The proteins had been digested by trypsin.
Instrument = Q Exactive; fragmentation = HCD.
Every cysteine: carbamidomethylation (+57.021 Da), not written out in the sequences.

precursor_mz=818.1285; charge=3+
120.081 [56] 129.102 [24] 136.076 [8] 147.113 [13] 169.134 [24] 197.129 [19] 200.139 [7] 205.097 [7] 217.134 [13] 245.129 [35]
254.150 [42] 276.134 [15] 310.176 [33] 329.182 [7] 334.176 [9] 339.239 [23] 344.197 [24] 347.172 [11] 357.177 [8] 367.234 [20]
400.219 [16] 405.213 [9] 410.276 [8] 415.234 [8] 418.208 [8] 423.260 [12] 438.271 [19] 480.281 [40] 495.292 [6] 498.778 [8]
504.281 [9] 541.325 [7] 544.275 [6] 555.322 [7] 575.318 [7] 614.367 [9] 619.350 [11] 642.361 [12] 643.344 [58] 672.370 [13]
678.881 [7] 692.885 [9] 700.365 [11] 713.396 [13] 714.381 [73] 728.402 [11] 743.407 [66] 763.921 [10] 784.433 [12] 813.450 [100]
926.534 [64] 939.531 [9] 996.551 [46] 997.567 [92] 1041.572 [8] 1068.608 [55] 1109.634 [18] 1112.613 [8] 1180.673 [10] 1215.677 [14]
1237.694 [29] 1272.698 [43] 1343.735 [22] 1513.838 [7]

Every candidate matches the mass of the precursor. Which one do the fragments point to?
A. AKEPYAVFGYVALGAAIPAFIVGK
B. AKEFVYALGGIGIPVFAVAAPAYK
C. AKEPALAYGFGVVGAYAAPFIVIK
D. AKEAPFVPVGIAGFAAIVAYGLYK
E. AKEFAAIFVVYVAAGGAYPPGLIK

Select D (AKEAPFVPVGIAGFAAIVAYGLYK).

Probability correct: 0.99
Peaks accounted for: 147.113 is y1, 310.176 is y2, 423.260 is y3, 480.281 is y4, 643.344 is y5, 714.381 is y6, 813.450 is y7, 926.534 is y8, 997.567 is y9, 1068.608 is y10, 1215.677 is y11, 1272.698 is y12, 1343.735 is y13, 672.370 is y13^2, 1513.838 is y15, 200.139 is b2, 329.182 is b3, 400.219 is b4, 743.407 is b7, 939.531 is b9, 996.551 is b10, 498.778 is b10^2, 1109.634 is b11, 555.322 is b11^2, 1180.673 is b12, 1237.694 is b13, 619.350 is b13^2, 692.885 is b14^2, 728.402 is b15^2, 763.921 is b16^2, 129.102 is y1-H2O, 169.134 is VP-CO internal, 197.129 is VP internal, 205.097 is GF internal, 217.134 is PF-CO internal, 245.129 is PF internal, 254.150 is PVG internal, 276.134 is AGF internal, 334.176 is VAY internal, 344.197 is PFV internal, 347.172 is AGFA internal, 367.234 is PVGI internal, 405.213 is AYGL internal, 415.234 is APFV internal, 438.271 is PVGIA internal, 495.292 is PVGIAG internal, 120.081 is immonium F, 136.076 is immonium Y